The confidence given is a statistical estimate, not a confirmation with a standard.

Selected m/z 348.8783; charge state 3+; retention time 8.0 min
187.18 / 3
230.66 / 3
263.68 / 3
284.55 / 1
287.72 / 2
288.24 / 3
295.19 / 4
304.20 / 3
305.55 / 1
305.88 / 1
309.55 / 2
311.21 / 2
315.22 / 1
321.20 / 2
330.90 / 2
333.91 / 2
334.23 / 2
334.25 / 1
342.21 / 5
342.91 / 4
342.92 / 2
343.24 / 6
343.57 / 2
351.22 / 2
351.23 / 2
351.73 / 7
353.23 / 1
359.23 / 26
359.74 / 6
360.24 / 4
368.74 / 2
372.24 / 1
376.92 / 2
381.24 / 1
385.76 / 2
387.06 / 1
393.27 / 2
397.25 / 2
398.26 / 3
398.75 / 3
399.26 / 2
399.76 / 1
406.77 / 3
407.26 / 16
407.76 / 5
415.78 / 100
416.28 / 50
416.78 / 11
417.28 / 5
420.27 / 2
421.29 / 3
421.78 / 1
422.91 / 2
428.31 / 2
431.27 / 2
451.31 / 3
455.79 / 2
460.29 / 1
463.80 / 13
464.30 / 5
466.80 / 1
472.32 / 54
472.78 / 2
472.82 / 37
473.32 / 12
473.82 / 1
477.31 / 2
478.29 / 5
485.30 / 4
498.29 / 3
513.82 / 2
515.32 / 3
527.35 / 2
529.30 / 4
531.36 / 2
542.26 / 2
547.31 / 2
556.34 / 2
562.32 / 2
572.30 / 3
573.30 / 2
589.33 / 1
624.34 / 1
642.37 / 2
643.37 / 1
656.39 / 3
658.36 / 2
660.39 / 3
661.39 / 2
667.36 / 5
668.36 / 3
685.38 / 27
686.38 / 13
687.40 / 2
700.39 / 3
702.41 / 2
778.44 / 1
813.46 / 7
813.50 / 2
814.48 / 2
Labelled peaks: 288.24 = y2 +RL, 351.73 = y5^2+ +ERE, 415.78 = y6^2+ +K, 685.38 = y5-17, 187.18 = a2, 472.32 = b4 or y7^2+, 686.38 = y5-17 isotope
Proposed peptides:
* TLKERERL (fairly confident, 90%)
Modified residues: none | Chemical formula: C44H81N15O14 | Calculated mass: 1043.6087 Da | Taxon: Homo sapiens | Observed mass: 1043.613 Da

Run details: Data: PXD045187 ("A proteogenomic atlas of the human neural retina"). Sample species: Homo sapiens. Sample details: material: neural retina; clinical group: healthy (no visual impairment). Protein cleavage by chymotrypsin. MS/MS acquired on timsTOF Pro 2. Fragment tolerance: 0.5 m/z.